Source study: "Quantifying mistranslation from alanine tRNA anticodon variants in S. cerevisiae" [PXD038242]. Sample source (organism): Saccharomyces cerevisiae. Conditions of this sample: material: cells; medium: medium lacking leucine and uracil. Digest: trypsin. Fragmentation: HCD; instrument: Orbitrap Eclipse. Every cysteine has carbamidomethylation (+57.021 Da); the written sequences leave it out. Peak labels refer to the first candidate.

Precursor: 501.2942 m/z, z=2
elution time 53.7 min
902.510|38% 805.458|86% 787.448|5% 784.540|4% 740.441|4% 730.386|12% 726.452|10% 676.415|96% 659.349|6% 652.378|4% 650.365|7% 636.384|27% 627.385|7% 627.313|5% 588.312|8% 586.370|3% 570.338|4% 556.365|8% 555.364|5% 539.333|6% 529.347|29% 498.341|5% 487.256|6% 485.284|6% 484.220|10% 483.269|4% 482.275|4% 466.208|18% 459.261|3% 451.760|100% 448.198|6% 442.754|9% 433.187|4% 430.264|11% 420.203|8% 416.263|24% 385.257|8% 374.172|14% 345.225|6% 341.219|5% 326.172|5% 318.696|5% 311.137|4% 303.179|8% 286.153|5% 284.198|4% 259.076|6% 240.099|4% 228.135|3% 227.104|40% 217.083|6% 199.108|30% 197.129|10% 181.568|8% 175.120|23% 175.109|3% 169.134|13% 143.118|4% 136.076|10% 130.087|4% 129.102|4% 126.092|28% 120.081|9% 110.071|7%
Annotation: y1+ +R (175.120); y2+ +Q (303.179); y3+ +L (416.263); y4+ +I (529.347); y5+ +F (676.415); y6+ +E (805.458); y7+ +P (902.510); y7++ (451.760); b2+ +VP (197.129); b3+ +E (326.172); y2-NH3+ (286.153); y6-H2O+ (787.448); y7-H2O++ (442.754); a2+ (169.134); PE-CO internal (199.108); PE internal (227.104); PEF internal (374.172); PEFI internal (487.256); immonium F (120.081)
Leading candidate: VPEFILQR
Posterior probability: 99%
Other candidates: nothing close
Molecular formula: C47H76N12O12
Monoisotopic mass: 1000.5706 Da
Intensity explained: 63%
From protein: Chitin synthase 1 (CHS1, P08004)
Organism: Saccharomyces cerevisiae
Measured neutral mass: 1000.574 Da
Stretches of unproven order: none